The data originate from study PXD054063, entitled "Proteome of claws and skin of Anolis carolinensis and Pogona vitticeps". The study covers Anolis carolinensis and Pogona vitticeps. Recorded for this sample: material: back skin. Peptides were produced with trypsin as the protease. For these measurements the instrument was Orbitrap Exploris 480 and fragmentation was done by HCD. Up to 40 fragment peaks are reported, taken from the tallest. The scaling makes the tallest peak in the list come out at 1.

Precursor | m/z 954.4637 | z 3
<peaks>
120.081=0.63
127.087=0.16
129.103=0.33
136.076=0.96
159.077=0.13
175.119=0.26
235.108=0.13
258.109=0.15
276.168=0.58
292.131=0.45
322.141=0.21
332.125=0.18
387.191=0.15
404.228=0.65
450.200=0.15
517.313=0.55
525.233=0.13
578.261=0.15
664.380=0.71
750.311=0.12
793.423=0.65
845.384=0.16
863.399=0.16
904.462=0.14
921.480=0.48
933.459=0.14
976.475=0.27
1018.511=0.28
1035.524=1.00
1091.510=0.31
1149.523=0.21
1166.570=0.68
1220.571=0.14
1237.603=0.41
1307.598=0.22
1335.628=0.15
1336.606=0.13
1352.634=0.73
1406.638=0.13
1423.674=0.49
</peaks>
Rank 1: SAYQGAGDLLDFSLADAMNQEFLQTR
Conf.: 0.90
Lower-ranked matches: none in contention
Elemental formula: C124H189N33O43S
Precursor error: +12.4 ppm
Explained intensity: 90%
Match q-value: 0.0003
From protein: Desmin (DES, A0A6J0THG0)
Organism: Pogona vitticeps
Precursor neutral mass: 2860.369 Da
Fragment assignments:
<peaks>
120.081=0.63 [Imm-F]
127.087=0.16 [unassigned]
129.103=0.33 [unassigned]
136.076=0.96 [Imm-Y]
159.077=0.13 [b2]
175.119=0.26 [y1]
235.108=0.13 [int. AY]
258.109=0.15 [int. QE]
276.168=0.58 [y2]
292.131=0.45 [int. YQ]
322.141=0.21 [b3]
332.125=0.18 [unassigned]
387.191=0.15 [int. SLAD]
404.228=0.65 [y3]
450.200=0.15 [b4]
517.313=0.55 [y4]
525.233=0.13 [unassigned]
578.261=0.15 [b6]
664.380=0.71 [y5]
750.311=0.12 [b8]
793.423=0.65 [y6]
845.384=0.16 [b9-H2O]
863.399=0.16 [b9]
904.462=0.14 [y7-NH3]
921.480=0.48 [y7]
933.459=0.14 [unassigned]
976.475=0.27 [b10]
1018.511=0.28 [y8-NH3]
1035.524=1.00 [y8]
1091.510=0.31 [b11]
1149.523=0.21 [unassigned]
1166.570=0.68 [y9]
1220.571=0.14 [b12-H2O]
1237.603=0.41 [y10]
1307.598=0.22 [b13-H2O]
1335.628=0.15 [unassigned]
1336.606=0.13 [unassigned]
1352.634=0.73 [y11]
1406.638=0.13 [y12-NH3]
1423.674=0.49 [y12]
</peaks>